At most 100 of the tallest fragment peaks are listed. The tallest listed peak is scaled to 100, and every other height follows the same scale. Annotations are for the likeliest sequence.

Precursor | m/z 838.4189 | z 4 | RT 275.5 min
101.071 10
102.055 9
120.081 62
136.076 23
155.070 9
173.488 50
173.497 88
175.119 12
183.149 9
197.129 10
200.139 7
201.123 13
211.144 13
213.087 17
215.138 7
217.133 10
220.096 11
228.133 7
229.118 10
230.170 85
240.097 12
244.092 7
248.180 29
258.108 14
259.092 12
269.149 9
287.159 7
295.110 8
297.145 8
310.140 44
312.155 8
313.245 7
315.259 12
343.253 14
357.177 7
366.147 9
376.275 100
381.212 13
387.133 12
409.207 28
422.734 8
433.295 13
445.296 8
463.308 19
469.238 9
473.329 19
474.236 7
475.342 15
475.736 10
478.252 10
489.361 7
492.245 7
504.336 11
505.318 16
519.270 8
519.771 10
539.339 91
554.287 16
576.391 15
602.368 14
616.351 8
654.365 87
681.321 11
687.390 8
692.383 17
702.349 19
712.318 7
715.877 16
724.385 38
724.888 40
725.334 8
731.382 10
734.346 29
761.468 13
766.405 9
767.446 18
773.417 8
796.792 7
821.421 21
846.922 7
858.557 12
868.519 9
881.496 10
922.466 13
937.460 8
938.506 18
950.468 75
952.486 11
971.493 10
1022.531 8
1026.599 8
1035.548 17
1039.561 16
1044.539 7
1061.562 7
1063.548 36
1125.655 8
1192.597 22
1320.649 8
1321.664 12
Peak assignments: 376.275 (y1+ +K(+229.16)); 539.339 (y2+ +Y); 654.365 (y3+ +D); 767.446 (y4+ +L); 881.496 (y5+ +N); 938.506 (y6+ +G); 1039.561 (y7+ +T); 724.385 (y11++); 692.383 (b3+ +(+229.16)-FSK(+100.02)); 821.421 (b4+ +E); 950.468 (b5+ +E); 475.736 (b5++); 1063.548 (b6+ +I); 1192.597 (b7+ +E); 1320.649 (b8+ +Q); 734.346 (b9++ +M(+15.99)); 1022.531 (y7-NH3+); 715.877 (y11-NH3++); 725.334 (b9-H2O++); 922.466 (a5+); 1035.548 (a6+); 310.140 (internal-PPD); 312.155 (internal-PDV); 366.147 (internal-M(+15.99)FA); 409.207 (internal-PPDV); 101.071 (immonium Q); 102.055 (immonium E); 120.081 (immonium F); 136.076 (immonium Y); 230.170 (tag ion); 724.888 (y11++ 13C)
Rank 1: (+229.16)-FSK(+100.02)EEIEQM(+15.99)FAAFPPDVTGNLDYK(+229.16) 90%
Modified residues: a TMT 6/10/11-plex tag on the N-terminus, succinylation on K3, oxidation on M9 and a TMT 6/10/11-plex tag on K24; Chemical formula: C147[13C]8H230N30[15N]2O48S; Calculated monoisotopic mass: 3349.6470 Da; Error: -0.2 ppm; Neutral mass: 3349.646 Da; Residues whose order the peaks leave open: F1-K3, F10-F13, P14-V17

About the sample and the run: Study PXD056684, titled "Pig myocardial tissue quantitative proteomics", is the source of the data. Sample: Sus scrofa domesticus. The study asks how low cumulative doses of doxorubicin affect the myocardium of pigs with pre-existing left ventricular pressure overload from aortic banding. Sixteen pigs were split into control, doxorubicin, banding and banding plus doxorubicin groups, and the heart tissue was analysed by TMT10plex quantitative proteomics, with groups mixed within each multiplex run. Recorded for this sample: strain: Large White; material: myocardial tissue. Proteolytic enzyme: trypsin. The peptide ions were fragmented by HCD; the mass spectrometer was Orbitrap Fusion.